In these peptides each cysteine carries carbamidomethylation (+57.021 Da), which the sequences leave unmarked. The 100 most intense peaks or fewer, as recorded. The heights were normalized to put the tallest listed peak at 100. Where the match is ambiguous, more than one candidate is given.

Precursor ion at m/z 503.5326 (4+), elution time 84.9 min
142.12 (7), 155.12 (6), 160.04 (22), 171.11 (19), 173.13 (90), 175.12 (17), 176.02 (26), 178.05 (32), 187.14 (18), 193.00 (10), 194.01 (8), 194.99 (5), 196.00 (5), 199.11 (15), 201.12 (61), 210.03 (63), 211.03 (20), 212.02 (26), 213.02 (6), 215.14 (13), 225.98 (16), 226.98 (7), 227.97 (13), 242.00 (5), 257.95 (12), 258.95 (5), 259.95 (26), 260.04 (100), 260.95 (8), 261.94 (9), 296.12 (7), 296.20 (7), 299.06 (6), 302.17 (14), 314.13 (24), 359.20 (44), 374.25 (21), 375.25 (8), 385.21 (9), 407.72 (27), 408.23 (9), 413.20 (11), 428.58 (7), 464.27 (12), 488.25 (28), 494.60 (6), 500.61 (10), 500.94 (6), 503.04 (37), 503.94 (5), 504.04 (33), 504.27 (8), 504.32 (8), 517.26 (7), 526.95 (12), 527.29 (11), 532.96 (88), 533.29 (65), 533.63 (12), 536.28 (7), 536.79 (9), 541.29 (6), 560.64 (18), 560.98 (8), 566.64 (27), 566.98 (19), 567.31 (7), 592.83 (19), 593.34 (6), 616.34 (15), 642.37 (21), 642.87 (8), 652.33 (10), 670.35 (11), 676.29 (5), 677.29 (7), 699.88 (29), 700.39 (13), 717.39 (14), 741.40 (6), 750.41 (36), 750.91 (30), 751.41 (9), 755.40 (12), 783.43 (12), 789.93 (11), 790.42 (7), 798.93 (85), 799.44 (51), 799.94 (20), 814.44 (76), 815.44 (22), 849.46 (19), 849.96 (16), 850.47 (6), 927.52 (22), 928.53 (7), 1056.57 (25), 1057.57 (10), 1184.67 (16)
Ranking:
1) LSLTPTDVKELPTKEPSR	firm, 99%
Chemical formula: C88H151N23O30 | Protein's organism: Mus musculus
Assigned peaks: 171.11 (int. TP-CO), 173.13 (a2), 175.12 (y1), 187.14 (int. LT-CO), 199.11 (int. TP), 201.12 (b2), 215.14 (int. LT), 296.12 (int. PTD-H2O), 296.20 (b3-H2O), 302.17 (int. SLT), 314.13 (int. PTD), 359.20 (y3), 407.72 (y7++), 408.23 (y7++ isotope), 413.20 (int. PTDV), 428.58 (y11+++), 464.27 (y8++), 488.25 (y4), 500.61 (y13+++), 500.94 (y13+++ isotope), 532.96 (y14+++), 533.29 (y14+++ isotope), 533.63 (y14+++ 2nd isotope), 541.29 (int. PTDVK), 566.64 (y15+++), 566.98 (y15+++ isotope), 567.31 (y15+++ 2nd isotope), 592.83 (y10++), 593.34 (y10++ isotope), 616.34 (y5), 642.37 (y11++), 642.87 (y11++ isotope), 699.88 (y12++), 717.39 (y6), 741.40 (y13-H2O++), 750.41 (y13++), 750.91 (y13++ isotope), 751.41 (y13++ 2nd isotope), 789.93 (y14-H2O++), 790.42 (y14-NH3++), 798.93 (y14++), 799.44 (y14++ isotope), 799.94 (y14++ 2nd isotope), 814.44 (y7), 815.44 (y7 isotope), 849.46 (y15++), 849.96 (y15++ isotope), 850.47 (y15++ 2nd isotope), 927.52 (y8), 928.53 (y8 isotope), 1056.57 (y9), 1057.57 (y9 isotope), 1184.67 (y10)

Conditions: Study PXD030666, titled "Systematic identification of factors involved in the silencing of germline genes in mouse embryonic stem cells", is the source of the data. Source species: Mus musculus. The sample: material: embryonic stem cells; genotype: Usp7 knockout; treatment: anti-USP7 immunoprecipitation; extract: USP7 immunoprecipitate. Digested with trypsin. Instrument for these spectra: Q Exactive Plus.